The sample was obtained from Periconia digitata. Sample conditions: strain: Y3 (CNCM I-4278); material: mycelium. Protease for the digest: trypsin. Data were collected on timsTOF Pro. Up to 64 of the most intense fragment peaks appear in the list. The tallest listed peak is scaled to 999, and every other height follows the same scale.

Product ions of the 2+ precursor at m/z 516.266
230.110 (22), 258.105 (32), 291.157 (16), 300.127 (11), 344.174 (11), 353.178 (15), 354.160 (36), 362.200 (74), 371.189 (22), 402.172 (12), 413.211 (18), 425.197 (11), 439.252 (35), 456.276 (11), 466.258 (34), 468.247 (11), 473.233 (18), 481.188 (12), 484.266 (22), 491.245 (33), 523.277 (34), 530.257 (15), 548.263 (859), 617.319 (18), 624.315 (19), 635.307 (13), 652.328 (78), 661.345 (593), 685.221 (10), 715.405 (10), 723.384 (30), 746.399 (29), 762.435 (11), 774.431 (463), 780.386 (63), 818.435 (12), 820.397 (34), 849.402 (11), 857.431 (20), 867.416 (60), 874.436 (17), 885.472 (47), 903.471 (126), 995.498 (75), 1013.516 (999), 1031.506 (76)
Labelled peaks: a2 = 230.11, b2 = 258.11, b3-18 = 353.18, b3-17 = 354.16, y4 = 362.20, b3 = 371.19, b4-18 = 466.26, y5-18 = 473.23, y5 = 491.25, y6-18 = 530.26, y6 = 548.26, b6-18 = 652.33, y7 = 661.35, y8 = 774.43, b8-18 = 780.39, b9-18 = 867.42, y9 = 903.47
Call: QELIGEAGSK (very strong, 99%)
PTMs: none
Formula: C43H74N12O17
Monoisotopic mass: 1030.5295 Da
Matched intensity: 61%
Observed mass: 1030.517 Da